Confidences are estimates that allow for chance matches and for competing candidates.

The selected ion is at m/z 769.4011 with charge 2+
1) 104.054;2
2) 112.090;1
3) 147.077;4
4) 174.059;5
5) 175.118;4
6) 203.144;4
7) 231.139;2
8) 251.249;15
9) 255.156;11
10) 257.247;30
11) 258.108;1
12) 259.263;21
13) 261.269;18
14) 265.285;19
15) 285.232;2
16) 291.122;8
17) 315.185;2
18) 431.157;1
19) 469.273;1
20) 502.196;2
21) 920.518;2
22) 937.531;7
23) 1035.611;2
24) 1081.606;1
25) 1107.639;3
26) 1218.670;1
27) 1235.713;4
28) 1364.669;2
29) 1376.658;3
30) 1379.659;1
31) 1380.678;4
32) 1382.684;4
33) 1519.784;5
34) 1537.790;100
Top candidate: [+42.0106]-MEQAVGGESK[+304.2071]R [90%]
PTMs: acetylation on the N-terminus and a TMTpro tag on K10 | Formula: C57[13C]7H109N17[15N]2O22S | Theoretical neutral mass: 1536.7891 Da | Precursor error: -0.9 ppm | Share of listed intensity explained: 45% | Bond coverage: 6 of 10 | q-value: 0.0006 | Precursor neutral mass: 1536.788 Da
Fragment matches:
1) 104.054;2 <Imm-M>
2) 112.090;1 <?>
3) 147.077;4 <?>
4) 174.059;5 <b_1>
5) 175.118;4 <y_1>
6) 203.144;4 <?>
7) 231.139;2 <?>
8) 251.249;15 <?>
9) 255.156;11 <?>
10) 257.247;30 <?>
11) 258.108;1 <?>
12) 259.263;21 <?>
13) 261.269;18 <?>
14) 265.285;19 <?>
15) 285.232;2 <?>
16) 291.122;8 <?>
17) 315.185;2 <?>
18) 431.157;1 <b_3>
19) 469.273;1 <y_6 2+>
20) 502.196;2 <b_4>
21) 920.518;2 <y_6-NH3>
22) 937.531;7 <y_6>
23) 1035.611;2 <?>
24) 1081.606;1 <?>
25) 1107.639;3 <y_8>
26) 1218.670;1 <y_9-NH3>
27) 1235.713;4 <y_9>
28) 1364.669;2 <?>
29) 1376.658;3 <?>
30) 1379.659;1 <?>
31) 1380.678;4 <?>
32) 1382.684;4 <?>
33) 1519.784;5 <?>
34) 1537.790;100 <parent>

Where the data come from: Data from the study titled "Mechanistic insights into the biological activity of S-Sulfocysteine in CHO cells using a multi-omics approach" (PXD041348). The sample is from Cricetulus griseus. Conditions of this sample: run type: fraction series; strain: CHO-K1 GS; material: cells; extract: tryptic peptides, high pH reversed-phase fraction; fraction: fraction 1. Peptides were produced with trypsin as the protease. The mass spectrometer used for acquisition was timsTOF Pro.